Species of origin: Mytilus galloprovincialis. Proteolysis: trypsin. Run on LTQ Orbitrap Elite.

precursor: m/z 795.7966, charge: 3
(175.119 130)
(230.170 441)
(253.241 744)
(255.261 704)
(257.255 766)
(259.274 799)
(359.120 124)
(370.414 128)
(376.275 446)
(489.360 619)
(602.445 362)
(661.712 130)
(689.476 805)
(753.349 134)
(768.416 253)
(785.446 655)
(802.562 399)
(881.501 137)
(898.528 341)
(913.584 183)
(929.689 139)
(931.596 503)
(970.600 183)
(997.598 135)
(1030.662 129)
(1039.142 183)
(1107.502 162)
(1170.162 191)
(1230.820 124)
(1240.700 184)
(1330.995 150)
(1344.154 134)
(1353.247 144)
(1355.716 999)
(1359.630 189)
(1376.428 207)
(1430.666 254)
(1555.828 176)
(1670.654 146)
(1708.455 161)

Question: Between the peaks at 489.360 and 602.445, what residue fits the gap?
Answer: The separation is 113.085, consistent with leucine or isoleucine (L/I) at residue mass 113.084.

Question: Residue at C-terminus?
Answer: K, lysine.

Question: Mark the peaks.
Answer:
  376.275 y1 +K(+229.16)
  489.360 y2 +L
  602.445 y3 +L
  689.476 y4 +S
  802.562 y5 +L
  931.596 y6 +E
  1030.662 y7 +V
  785.446 b5
  898.528 b6 +L
  997.598 b7 +V
  1240.700 b9 +QD
  1355.716 b10 +D
  913.584 y6-H2O
  768.416 b5-NH3
  881.501 b6-NH3
  359.120 QDD internal
  230.170 intact tag

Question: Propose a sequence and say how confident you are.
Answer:
  (+229.16)-RQGVDLVQDDVELSLLK(+229.16), probability 99%

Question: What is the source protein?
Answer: Tektin (MGAL_10B089700, A0A8B6FPY5), residues 164 to 180.

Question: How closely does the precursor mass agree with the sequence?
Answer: Computed m/z 795.7966, giving 0.0 ppm error.